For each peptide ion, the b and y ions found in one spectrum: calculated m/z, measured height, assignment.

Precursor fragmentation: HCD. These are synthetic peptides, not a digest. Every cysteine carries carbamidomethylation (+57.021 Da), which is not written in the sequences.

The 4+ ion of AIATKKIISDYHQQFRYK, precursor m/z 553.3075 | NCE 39
1484.728;9 "y11"
1371.644;23 "y10"
1284.612;7 "y9"
1169.585;17 "y8"
1006.522;29 "y7"
869.463;100 "y6"
863.457;50 "y13 2+"
799.410;57 "y12 2+"
742.868;52 "y11 2+"
741.404;76 "y5"
686.326;56 "y10 2+"
676.034;13 "y16 3+"
671.380;6 "b12 2+"
652.355;9 "y15 3+"
642.810;16 "y9 2+"
618.672;9 "y14 3+"
613.346;45 "y4"
585.296;75 "y8 2+"
503.764;69 "y7 2+"
466.277;23 "y3"
435.235;6 "y6 2+"
357.213;5 "b4"
310.176;24 "y2"
256.166;8 "b3"
205.139;3 "b6 3+"
185.128;85 "b2"
147.113;77 "y1"

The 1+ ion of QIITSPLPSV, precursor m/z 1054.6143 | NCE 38
640.366;1 "b6"
599.340;1 "y6"
543.314;1 "b5"
512.308;4 "y5"
456.282;2 "b4"
415.255;5 "y4"
355.234;10 "b3"
302.171;100 "y3"
242.150;40 "b2"
205.118;12 "y2"
118.086;1 "y1"

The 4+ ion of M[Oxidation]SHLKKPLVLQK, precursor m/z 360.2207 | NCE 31
825.556;5 "y7"
741.408;1 "b6"
697.461;26 "y6"
613.313;2 "b5"
600.408;15 "y5"
582.352;1 "b10 2+"
533.871;6 "y9 2+"
525.810;3 "b9 2+"
487.324;48 "y4"
485.218;2 "b4"
477.329;5 "y8 2+"
476.276;7 "b8 2+"
430.947;14 "y11 3+"
413.281;4 "y7 2+"
401.936;5 "y10 3+"
388.255;100 "y3"
372.134;2 "b3"
356.250;1 "y9 3+"
349.234;26 "y6 2+"
275.171;40 "y2"
244.166;6 "y4 2+"
194.631;9 "y3 2+"
147.113;42 "y1"

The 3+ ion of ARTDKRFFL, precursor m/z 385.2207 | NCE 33
875.485;1 "b7"
825.462;1 "y6"
710.435;2 "y5"
582.340;10 "y4"
572.315;7 "b5"
541.809;1 "y8 2+"
511.780;19 "b8 2+"
463.758;4 "y7 2+"
444.220;100 "b4"
438.246;28 "b7 2+"
413.235;1 "y6 2+"
364.712;83 "b6 2+"
329.193;5 "b3"
279.170;6 "y2"
228.146;11 "b2"
165.100;2 "b3 2+"
132.102;45 "y1"

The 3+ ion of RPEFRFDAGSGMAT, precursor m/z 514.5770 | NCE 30
711.833;56 "b13 2+"
676.314;100 "b12 2+"
610.794;70 "b11 2+"
582.283;3 "b10 2+"
538.767;2 "b9 2+"
510.257;1 "b8 2+"
474.738;16 "b7 2+"
383.204;4 "b3"
343.690;1 "b5 2+"
254.161;3 "b2"
191.103;13 "y2"
120.066;50 "y1"

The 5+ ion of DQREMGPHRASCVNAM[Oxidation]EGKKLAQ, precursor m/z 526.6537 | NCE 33
920.487;2 "y8"
855.383;6 "b15 2+"
819.865;15 "b14 2+"
773.452;6 "y7"
762.843;10 "b13 2+"
713.309;14 "b12 2+"
660.277;3 "b5"
657.328;12 "y18 3+"
644.409;7 "y6"
638.321;11 "y17 3+"
633.294;8 "b11 2+"
605.970;8 "y16 3+"
602.821;4 "y11 2+"
587.388;3 "y5"
570.591;16 "b15 3+"
560.284;6 "y15 3+"
553.287;15 "y10 2+"
546.912;57 "b14 3+"
529.237;27 "b4"
508.898;14 "b13 3+"
508.250;4 "y14 3+"
496.266;10 "y9 2+"
476.209;15 "b8 2+"
475.875;19 "b12 3+"
460.747;5 "y8 2+"
459.293;6 "y4"
422.532;5 "b11 3+"
400.194;5 "b3"
387.229;2 "y7 2+"
359.153;1 "b6 2+"
322.708;17 "y6 2+"
265.122;5 "b4 2+"
244.093;9 "b2"
218.114;12 "y2"
200.601;1 "b3 2+"
147.076;100 "y1"

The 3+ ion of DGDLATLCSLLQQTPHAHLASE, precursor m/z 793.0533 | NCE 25
1331.670;5 "y12"
1218.586;9 "y11"
1090.528;9 "y10"
1072.034;7 "b20 2+"
1045.539;7 "y19 2+"
988.997;67 "y18 2+"
962.469;26 "y9"
953.478;100 "y17 2+"
902.954;29 "y16 2+"
861.421;30 "y8"
846.412;72 "y15 2+"
766.397;21 "y14 2+"
722.881;10 "y13 2+"
666.339;13 "y12 2+"
609.797;4 "y11 2+"
573.251;9 "b6"
556.273;4 "y5"
481.738;5 "y9 2+"
472.204;35 "b5"
401.167;30 "b4"
306.130;4 "y3"
288.083;59 "b3"
235.092;17 "y2"
173.056;5 "b2"
148.060;25 "y1"